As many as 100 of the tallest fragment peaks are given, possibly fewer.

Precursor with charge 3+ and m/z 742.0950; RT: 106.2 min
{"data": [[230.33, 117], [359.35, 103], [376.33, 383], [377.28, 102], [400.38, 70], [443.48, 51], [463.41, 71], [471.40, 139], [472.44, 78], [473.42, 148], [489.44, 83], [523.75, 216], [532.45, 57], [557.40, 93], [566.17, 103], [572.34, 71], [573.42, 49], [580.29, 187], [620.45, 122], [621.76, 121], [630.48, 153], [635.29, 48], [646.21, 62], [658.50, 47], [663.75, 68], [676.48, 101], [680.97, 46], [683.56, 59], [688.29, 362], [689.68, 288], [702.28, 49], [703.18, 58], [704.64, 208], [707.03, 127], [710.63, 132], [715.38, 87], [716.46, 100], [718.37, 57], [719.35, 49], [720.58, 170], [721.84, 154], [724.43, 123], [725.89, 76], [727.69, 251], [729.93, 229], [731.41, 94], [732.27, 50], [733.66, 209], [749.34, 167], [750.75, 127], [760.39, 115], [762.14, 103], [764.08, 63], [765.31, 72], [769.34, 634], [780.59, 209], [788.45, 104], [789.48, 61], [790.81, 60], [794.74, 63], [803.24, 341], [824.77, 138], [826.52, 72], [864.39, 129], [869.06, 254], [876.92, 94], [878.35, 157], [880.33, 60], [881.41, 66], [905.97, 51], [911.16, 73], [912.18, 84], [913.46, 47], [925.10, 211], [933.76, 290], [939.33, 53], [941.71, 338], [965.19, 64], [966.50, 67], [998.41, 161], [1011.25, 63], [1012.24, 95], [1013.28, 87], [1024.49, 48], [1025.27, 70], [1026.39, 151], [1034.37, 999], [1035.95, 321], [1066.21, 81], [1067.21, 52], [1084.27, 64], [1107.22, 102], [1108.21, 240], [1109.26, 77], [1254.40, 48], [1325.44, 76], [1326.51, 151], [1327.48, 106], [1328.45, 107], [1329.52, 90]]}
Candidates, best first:
1) (+229.16)-EITDK(+229.16)ITTDEMIK(+229.16) | 0.99
Modified residues: a TMT 6/10/11-plex tag on the N-terminus, a TMT 6/10/11-plex tag on K5 and a TMT 6/10/11-plex tag on K13
Error: -0.4 ppm
Matched intensity: 26%
Neutral mass: 2223.263 Da
Order not fixed by the main ion series: K5-I6
Fragment annotation:
ion	m/z
y1	376.33
y1 iso1	377.28
y2	489.44
b6 2+	580.29
y3	620.45
b7 2+	630.48
b8 2+	680.97
b4	688.29
y4-H2O	731.41
y4-H2O iso1	732.27
y4	749.34
y9 2+	769.34
b10 2+	803.24
y10 2+	826.52
y5	864.39
y11 2+	876.92
b12 2+	925.10
y12 2+	933.76

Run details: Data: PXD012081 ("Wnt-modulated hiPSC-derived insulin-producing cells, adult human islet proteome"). The sample was sourced from Homo sapiens. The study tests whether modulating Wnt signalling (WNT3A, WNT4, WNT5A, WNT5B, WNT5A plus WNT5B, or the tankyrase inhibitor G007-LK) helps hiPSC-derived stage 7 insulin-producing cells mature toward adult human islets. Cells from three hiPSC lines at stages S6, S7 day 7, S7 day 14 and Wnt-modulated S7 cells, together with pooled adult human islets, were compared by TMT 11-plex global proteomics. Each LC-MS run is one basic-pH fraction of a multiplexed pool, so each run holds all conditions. Sample conditions: run type: fraction series; material: hiPSC-derived pancreatic endocrine cells and adult pancreatic islets (mixed in TMT pool); extract: basic pH reversed-phase peptide fraction. Digestion: trypsin. MS instrument: Orbitrap Fusion | fragmentation: CID. Expect fragment mass errors of up to 0.5 m/z.